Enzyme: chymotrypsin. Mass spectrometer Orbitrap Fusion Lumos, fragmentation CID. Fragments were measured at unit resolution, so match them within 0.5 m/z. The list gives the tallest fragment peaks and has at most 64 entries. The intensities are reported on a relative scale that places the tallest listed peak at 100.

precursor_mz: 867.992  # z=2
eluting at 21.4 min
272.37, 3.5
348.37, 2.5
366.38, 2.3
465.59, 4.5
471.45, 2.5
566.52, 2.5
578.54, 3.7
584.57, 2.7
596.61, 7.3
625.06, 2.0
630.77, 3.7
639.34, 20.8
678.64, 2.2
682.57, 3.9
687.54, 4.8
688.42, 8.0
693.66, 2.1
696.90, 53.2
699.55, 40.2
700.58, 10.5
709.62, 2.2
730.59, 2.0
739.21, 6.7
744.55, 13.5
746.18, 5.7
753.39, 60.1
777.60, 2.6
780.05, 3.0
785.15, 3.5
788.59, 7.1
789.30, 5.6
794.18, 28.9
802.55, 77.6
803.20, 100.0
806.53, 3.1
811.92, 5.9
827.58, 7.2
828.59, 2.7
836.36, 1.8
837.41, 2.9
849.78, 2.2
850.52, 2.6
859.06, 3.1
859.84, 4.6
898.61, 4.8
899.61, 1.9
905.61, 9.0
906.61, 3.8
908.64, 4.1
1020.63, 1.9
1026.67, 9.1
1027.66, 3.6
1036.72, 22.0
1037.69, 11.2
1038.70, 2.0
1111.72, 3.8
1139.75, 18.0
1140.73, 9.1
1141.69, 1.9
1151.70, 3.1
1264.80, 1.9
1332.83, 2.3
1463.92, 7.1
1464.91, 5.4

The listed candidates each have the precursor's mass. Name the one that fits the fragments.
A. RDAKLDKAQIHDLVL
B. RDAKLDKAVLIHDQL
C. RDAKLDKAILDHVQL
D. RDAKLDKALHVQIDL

A. Totals of matched b and y ions: 20 for A, 15 for B, 15 for C and 16 for D.

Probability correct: 99%
Peak labels: 272.37 b2; 471.45 b4; 566.52 b5-H2O; 584.57 b5; 639.34 b11++; 682.57 b6-NH3; 699.55 b6; 700.58 b6 M+1; 709.62 y6; 753.39 b13++; 802.55 b14++; 827.58 b7; 828.59 b7 M+1; 859.06 p-H2O++; 898.61 b8; 899.61 b8 M+1; 908.64 y8; 1026.67 b9; 1027.66 b9 M+1; 1036.72 y9; 1037.69 y9 M+1; 1111.72 a10; 1139.75 b10; 1140.73 b10 M+1; 1151.70 y10; 1264.80 y11; 1463.92 y13; 1464.91 y13 M+1